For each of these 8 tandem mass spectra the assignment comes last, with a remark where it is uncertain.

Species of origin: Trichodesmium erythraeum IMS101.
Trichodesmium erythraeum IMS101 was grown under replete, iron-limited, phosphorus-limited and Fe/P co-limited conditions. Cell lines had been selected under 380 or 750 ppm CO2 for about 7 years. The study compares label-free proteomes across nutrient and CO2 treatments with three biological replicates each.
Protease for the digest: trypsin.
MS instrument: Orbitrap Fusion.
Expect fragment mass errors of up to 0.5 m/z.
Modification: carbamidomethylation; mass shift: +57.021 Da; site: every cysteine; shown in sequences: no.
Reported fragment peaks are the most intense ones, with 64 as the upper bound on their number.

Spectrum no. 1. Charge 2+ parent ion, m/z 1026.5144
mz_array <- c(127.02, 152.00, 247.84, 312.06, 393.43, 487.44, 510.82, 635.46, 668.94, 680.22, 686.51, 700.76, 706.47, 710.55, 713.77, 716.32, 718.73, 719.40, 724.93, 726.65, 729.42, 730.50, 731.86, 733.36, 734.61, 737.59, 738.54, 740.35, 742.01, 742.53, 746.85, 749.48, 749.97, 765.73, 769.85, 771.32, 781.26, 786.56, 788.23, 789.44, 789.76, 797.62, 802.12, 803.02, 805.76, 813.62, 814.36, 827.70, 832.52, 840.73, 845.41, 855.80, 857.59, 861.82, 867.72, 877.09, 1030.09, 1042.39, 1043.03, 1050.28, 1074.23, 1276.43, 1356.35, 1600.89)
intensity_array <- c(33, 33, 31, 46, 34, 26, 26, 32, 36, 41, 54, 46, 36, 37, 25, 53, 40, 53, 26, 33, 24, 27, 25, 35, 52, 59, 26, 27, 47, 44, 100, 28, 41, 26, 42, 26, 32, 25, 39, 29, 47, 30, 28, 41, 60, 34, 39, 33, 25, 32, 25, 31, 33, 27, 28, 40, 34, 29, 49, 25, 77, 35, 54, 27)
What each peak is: nothing assigned
Leading candidate: no confident match

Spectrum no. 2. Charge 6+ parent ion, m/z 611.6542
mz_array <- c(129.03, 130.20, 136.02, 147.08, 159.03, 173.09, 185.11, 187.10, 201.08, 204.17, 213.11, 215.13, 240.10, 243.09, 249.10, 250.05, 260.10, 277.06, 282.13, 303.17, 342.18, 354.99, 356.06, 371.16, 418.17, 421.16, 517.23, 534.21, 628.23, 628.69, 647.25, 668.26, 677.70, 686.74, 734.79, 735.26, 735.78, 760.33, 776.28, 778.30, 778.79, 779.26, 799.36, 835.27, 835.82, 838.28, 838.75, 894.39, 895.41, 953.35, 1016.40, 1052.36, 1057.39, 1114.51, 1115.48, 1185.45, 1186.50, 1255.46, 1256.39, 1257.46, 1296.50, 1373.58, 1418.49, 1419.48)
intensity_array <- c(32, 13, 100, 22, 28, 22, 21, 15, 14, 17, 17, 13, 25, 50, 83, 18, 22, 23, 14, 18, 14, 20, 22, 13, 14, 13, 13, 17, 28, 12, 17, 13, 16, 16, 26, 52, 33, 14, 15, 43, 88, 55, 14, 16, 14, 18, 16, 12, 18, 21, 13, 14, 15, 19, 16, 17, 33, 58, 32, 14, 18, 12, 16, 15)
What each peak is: nothing assigned
Leading candidate: no reliable match

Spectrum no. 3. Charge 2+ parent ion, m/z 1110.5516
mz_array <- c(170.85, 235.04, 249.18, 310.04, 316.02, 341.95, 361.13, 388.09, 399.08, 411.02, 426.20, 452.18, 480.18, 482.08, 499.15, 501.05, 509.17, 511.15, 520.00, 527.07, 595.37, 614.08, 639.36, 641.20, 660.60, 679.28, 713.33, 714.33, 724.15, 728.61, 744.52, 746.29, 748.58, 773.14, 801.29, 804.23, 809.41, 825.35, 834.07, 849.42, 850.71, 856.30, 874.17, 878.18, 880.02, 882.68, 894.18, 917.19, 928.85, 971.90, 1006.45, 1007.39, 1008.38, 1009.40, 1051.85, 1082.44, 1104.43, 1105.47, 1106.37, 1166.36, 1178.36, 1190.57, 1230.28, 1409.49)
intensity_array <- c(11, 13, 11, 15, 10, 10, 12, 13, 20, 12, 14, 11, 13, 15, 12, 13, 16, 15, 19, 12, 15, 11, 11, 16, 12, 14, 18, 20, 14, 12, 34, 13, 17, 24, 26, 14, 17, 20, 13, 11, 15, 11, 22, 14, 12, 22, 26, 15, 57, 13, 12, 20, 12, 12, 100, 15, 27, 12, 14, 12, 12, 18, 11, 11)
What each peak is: nothing assigned
Leading candidate: unidentified

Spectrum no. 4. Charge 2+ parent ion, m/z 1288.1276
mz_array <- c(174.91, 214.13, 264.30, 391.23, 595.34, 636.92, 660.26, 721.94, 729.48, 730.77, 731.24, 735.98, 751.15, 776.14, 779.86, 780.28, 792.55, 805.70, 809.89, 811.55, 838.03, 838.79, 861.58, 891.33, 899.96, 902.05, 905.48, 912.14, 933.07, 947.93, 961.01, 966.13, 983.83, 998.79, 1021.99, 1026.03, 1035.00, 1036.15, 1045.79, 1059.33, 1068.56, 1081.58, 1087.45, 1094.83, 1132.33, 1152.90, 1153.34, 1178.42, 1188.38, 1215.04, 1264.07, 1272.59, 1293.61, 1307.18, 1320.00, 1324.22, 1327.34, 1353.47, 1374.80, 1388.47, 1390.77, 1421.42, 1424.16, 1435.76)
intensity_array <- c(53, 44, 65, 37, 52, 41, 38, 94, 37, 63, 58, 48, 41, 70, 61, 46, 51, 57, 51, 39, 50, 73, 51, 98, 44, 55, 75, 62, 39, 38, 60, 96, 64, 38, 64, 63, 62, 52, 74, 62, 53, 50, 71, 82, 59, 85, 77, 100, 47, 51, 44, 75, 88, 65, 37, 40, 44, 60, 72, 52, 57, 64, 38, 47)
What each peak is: nothing assigned
Leading candidate: none found

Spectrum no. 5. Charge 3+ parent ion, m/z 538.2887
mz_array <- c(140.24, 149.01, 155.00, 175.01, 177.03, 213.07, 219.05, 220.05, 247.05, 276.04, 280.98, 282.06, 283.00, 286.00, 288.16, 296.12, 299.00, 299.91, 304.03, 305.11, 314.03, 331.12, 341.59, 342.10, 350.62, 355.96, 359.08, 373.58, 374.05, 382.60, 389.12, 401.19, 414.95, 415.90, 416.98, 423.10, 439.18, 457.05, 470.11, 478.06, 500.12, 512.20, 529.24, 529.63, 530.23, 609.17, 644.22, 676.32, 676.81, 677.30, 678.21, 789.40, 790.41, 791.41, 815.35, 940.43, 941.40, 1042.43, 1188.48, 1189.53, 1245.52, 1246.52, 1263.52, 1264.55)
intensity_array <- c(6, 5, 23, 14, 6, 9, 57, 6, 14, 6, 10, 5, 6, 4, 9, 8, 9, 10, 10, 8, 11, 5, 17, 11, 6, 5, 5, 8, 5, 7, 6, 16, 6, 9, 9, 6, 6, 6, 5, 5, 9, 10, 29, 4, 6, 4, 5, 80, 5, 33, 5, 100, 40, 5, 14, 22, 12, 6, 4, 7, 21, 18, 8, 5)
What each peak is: nothing assigned
Leading candidate: none found

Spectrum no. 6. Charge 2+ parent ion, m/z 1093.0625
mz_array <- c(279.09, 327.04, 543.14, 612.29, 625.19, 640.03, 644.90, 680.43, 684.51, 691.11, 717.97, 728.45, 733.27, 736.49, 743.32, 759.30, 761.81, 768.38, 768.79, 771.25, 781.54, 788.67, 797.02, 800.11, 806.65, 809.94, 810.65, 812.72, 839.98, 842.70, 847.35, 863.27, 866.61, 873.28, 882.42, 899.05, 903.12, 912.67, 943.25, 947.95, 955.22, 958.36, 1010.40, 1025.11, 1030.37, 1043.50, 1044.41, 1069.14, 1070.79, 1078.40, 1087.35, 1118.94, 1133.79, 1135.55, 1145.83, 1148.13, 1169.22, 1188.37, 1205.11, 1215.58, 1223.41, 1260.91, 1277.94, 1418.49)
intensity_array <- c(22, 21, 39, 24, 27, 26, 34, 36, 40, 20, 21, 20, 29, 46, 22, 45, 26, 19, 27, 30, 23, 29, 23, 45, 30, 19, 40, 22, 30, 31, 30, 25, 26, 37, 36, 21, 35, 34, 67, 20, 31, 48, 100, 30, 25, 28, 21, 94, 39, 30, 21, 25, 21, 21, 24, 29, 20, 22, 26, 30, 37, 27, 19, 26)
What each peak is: nothing assigned
Leading candidate: unknown

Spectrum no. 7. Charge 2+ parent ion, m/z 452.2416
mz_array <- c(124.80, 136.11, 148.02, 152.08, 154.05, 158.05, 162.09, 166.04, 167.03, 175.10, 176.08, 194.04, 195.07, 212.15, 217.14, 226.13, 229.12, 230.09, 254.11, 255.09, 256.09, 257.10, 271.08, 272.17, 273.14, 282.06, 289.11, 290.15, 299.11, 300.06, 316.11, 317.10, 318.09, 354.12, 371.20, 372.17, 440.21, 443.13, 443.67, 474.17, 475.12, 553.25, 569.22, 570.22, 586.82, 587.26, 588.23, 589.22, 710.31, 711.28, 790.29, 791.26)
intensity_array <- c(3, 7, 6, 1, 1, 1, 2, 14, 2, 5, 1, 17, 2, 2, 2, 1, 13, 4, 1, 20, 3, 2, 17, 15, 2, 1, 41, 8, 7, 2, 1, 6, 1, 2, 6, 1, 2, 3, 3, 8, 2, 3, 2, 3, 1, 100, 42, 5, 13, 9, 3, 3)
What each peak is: nothing assigned
Leading candidate: not identified

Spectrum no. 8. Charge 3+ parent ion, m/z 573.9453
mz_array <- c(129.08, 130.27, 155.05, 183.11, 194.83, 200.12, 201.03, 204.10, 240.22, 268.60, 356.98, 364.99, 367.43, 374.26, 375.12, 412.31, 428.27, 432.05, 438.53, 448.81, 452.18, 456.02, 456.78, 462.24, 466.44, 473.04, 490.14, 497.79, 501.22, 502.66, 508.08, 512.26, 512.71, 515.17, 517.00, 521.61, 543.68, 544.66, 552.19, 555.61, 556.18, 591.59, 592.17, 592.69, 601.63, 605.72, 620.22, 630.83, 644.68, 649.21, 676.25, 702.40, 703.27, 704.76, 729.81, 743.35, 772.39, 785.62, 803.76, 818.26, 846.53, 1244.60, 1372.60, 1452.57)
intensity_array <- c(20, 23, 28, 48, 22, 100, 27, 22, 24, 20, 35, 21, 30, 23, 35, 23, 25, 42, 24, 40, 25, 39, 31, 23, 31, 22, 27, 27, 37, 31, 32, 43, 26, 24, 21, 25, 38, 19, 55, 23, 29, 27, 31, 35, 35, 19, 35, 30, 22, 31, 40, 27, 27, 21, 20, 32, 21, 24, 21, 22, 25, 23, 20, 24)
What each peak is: nothing assigned
Leading candidate: unknown